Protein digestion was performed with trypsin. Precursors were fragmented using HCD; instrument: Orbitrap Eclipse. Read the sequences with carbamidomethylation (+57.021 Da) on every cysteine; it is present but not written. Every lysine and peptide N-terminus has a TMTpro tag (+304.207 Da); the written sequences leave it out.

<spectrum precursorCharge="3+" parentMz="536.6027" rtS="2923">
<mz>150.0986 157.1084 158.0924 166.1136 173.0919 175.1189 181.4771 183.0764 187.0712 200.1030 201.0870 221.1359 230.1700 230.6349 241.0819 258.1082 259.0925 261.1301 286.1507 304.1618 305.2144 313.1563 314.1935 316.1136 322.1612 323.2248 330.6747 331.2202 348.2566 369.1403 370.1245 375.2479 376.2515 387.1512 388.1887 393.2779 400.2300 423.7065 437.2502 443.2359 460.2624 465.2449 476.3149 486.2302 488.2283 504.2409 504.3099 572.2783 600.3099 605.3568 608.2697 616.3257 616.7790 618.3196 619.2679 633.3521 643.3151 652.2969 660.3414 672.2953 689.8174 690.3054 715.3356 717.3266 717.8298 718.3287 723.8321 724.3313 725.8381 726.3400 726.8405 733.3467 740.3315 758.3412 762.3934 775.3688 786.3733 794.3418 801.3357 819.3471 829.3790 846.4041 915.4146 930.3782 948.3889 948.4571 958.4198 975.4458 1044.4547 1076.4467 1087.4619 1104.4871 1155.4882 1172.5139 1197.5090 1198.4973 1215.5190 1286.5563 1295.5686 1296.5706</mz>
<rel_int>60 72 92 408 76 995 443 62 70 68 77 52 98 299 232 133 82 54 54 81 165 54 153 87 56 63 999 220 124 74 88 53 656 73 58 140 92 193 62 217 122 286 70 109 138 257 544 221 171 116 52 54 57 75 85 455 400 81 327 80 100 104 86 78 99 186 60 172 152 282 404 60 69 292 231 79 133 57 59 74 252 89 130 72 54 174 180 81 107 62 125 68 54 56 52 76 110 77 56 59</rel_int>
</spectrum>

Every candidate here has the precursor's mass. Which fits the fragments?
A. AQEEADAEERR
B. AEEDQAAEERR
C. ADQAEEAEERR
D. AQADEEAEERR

Candidate A. Totals of matched b and y ions: 20 for A, 10 for B, 10 for C and 12 for D.

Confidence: 0.99
Fragment matches: 330.6747 y5^2, 175.1189 y1, 376.2515 b1, 504.3099 b2, 633.3521 b3, 166.1136 y2^2, 643.3151 y5-17, 660.3414 y5, 230.6349 y3^2, 758.3412 y6-17, 829.3790 y7-17, 241.0819 internal EE-18, 762.3934 b4, 572.2783 y4-17, 331.2202 y2, 443.2359 y3-17, 423.7065 y7^2, 958.4198 y8-17, 948.4571 b6, 305.2144 intact tag, 314.1935 y2-17, 488.2283 y8^2, 258.1082 internal QE, 1087.4619 y9-17, 348.2566 a1, 460.2624 y3, 605.3568 a3, 1215.5190 y10-17, 486.2302 internal AEER, 158.0924 y1-17, 846.4041 y7, 316.1136 internal EAD, 259.0925 internal EE, 975.4458 y8, 775.3688 y6, 201.0870 internal EA, 173.0919 internal EA-28, 369.1403 internal QEE-18, 387.1512 internal QEE, 157.1084 y1-18, 476.3149 a2, 187.0712 internal AD, 1104.4871 y9, 183.0764 internal EA-18, 388.1887 y6^2, 616.7790 y10^2, 322.1612 y5-17^2, 286.1507 y4-18^2, 616.3257 b3-17, 608.2697 y10-17^2